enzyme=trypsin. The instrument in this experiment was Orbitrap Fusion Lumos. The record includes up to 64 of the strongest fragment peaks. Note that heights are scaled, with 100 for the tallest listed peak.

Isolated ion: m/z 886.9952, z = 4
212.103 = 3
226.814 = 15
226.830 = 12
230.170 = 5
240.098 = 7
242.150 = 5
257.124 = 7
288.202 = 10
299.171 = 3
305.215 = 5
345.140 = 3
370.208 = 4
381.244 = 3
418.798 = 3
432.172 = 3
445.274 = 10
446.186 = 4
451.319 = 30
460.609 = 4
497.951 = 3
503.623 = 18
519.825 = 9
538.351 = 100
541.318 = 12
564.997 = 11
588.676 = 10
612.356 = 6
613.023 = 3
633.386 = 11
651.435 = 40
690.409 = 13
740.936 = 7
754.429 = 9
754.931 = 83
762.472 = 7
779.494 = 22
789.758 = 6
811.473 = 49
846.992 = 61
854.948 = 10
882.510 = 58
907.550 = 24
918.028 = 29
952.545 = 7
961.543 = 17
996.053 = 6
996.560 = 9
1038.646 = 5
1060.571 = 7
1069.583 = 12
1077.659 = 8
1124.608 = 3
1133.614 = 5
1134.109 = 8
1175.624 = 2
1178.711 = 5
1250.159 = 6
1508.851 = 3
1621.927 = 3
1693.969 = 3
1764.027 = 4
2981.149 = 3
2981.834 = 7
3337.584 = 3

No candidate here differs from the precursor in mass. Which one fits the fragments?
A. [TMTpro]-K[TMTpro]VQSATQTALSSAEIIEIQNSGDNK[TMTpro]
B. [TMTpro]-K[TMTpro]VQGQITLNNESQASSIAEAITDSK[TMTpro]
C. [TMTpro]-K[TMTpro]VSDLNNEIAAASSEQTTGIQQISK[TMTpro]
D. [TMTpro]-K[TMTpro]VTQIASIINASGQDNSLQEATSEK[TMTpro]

C fits best. Ion matches (b and y): 2 for A, 4 for B, 23 for C and 2 for D.

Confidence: confident, 99%
Annotation:
ion	m/z
y1	451.319
y2	538.351
y3	651.435
y4	779.494
y5	907.550
y7	1077.659
y8	1178.711
b2²⁺	418.798
b4	1038.646
b4²⁺	519.825
b6²⁺	633.386
b7²⁺	690.409
b8	1508.851
b8²⁺	754.931
b9	1621.927
b9²⁺	811.473
b10²⁺	846.992
b11	1764.027
b11²⁺	882.510
b12²⁺	918.028
b13²⁺	961.543
b15²⁺	1069.583
b16²⁺	1133.614
y4-NH3	762.472
y4-H2O²⁺	381.244
y5-H2O²⁺	445.274
b13-H2O²⁺	952.545
b14-H2O²⁺	996.053
b15-H2O²⁺	1060.571
b16-H2O²⁺	1124.608
b17-NH3²⁺	1175.624
int(IQ)	242.150
int(QQ)	257.124
int(GIQ)	299.171
int(SEQ)	345.140
int(IQQ)	370.208
int(SSEQ)	432.172
int(SEQT)	446.186
tag ion	305.215
b14-H2O²⁺ 13C	996.560
b16²⁺ 13C	1134.109